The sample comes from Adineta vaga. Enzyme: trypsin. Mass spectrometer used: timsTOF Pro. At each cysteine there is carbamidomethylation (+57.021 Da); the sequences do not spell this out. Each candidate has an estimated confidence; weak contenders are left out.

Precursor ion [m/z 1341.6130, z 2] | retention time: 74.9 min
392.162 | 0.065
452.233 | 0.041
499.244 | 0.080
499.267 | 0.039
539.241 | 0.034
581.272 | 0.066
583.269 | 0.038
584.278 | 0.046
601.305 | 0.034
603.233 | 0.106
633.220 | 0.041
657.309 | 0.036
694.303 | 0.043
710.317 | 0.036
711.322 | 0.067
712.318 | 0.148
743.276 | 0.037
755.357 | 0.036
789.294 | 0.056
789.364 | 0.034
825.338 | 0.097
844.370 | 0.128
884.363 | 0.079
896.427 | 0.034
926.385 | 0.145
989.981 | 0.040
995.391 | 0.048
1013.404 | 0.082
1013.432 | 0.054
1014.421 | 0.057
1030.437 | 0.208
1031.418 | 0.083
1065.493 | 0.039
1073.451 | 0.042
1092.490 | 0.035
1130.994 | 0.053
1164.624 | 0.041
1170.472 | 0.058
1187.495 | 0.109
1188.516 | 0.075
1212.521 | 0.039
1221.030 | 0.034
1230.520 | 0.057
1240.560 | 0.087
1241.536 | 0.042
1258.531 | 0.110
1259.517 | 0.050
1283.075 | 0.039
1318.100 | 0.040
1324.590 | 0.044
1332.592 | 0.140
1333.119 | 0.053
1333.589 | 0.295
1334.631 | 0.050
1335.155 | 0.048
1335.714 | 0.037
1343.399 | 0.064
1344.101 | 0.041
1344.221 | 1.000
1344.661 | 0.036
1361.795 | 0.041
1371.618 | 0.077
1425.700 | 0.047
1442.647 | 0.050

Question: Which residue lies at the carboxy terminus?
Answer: That is arginine (R).

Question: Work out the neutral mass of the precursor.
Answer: Neutral mass = 2 × (m/z − 1.00728) = 2681.211 Da.

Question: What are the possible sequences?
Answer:
* QLQETEDGEPLALANFTDEEGYGR (confidence 99%)

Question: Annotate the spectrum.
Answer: 452.23 -> y(4)+, 581.27 -> y(5)+, 710.32 -> y(6)+, 825.34 -> y(7)+, 926.39 -> y(8)+, 1073.45 -> y(9)+, 1187.50 -> y(10)+, 1258.53 -> y(11)+, 1371.62 -> y(12)+, 1442.65 -> y(13)+, 1092.49 -> y(20)++, 1221.03 -> y(22)++, 499.24 -> b(4)+, 844.37 -> b(7)+, 1030.44 -> b(9)+, 1240.56 -> b(11)+, 1170.47 -> y(10)-NH3+, 1212.52 -> y(22)-NH3++, 583.27 -> b(5)-NH3+, 711.32 -> b(6)-H2O+, 712.32 -> b(6)-NH3+, 884.36 -> b(8)-NH3+, 1013.40 -> b(9)-NH3+, 1332.59 -> precursor-H2O++, 1333.12 -> precursor-NH3++